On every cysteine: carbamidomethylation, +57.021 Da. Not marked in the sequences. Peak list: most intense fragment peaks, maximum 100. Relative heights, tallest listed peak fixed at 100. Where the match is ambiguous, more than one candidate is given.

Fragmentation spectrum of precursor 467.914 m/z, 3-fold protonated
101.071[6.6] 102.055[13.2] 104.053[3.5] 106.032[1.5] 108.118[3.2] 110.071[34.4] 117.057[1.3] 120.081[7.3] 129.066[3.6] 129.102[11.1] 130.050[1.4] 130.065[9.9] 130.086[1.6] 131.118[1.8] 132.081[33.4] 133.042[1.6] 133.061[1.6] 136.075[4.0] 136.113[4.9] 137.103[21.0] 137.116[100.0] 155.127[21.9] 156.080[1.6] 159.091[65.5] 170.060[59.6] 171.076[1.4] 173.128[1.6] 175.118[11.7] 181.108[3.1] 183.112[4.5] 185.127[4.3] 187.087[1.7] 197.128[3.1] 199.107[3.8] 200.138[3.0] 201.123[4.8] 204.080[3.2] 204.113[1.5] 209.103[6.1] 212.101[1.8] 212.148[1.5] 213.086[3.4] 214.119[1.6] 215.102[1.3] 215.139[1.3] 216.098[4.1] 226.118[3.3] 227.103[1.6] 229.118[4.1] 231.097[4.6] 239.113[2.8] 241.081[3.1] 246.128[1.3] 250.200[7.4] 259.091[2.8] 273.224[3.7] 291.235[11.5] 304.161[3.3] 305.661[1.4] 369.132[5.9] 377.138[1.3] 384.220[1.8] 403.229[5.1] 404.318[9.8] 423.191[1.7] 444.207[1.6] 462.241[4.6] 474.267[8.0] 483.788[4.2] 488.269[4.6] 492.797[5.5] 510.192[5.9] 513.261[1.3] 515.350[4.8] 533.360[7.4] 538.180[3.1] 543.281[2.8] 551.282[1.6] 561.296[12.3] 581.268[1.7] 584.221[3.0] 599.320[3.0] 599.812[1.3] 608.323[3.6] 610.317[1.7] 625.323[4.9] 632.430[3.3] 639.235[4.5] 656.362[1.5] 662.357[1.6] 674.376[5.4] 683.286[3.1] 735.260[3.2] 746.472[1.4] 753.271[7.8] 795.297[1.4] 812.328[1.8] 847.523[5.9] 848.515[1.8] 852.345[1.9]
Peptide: WCAHTNVELK[Label:13C(6)15N(2)]K[Label:13C(6)15N(2)]
P(correct): 99%
Formula: C49[13C]12H96N14[15N]4O17S
Calculated monoisotopic mass: 1400.7206 Da
Matched intensity: 47%
Bonds covered: 9 of 10
Protein match: DNA-dependent protein kinase catalytic subunit (PRKDC, P78527)
Peak assignments: 102.055: E immonium | 110.071: H immonium | 133.042: C(cam) immonium | 137.116: y1-18 | 155.127: y1 | 159.091: W immonium | 273.224: y2-18 | 291.235: y2 | 369.132: CAH internal | 377.138: b6-17^2 | 404.318: y3 | 444.207: TNVE internal | 462.241: prec-17^3 | 483.788: y8-18^2 | 492.797: y8^2 | 515.350: y4-18 | 533.360: y4 | 599.320: y10-18^2 | 599.812: y10-17^2 | 608.323: y10^2 | 632.430: y5 | 746.472: y6 | 753.271: b6-17 | 847.523: y7 | 852.345: b7-17

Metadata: The sample was obtained from Homo sapiens. Recorded for this sample: strain: HEK293T; material: nuclear extract pull-down; extract: mononucleosome pull-down, in-gel digest; bait: H2AK119ub1 mononucleosome and unmodified H2A mononucleosome mixed. The enzyme used for digestion was trypsin. Mass spectrometer: Q Exactive. Fragmentation method: HCD.